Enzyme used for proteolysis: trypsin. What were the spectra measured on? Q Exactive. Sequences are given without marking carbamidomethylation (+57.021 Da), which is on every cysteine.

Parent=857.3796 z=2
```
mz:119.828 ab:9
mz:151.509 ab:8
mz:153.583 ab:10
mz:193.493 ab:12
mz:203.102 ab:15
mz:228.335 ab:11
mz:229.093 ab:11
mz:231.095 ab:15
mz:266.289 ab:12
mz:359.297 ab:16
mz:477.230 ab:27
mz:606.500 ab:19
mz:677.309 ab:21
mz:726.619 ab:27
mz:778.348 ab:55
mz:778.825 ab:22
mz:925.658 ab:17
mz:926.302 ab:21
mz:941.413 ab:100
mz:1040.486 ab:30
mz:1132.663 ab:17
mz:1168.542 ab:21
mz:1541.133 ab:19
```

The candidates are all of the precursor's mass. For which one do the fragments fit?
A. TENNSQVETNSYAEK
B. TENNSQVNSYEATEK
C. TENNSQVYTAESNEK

Candidate C. Ion types: b and y; matched: 4 for A, 4 for B and 7 for C.

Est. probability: 99%
Marked peaks: a2+ at 203.102 | int. NN at 229.093 | b2+ at 231.095 | y4+ at 477.230 | y6+ at 677.309 | y7+ at 778.348 | y8+ at 941.413 | y9+ at 1040.486 | y10+ at 1168.542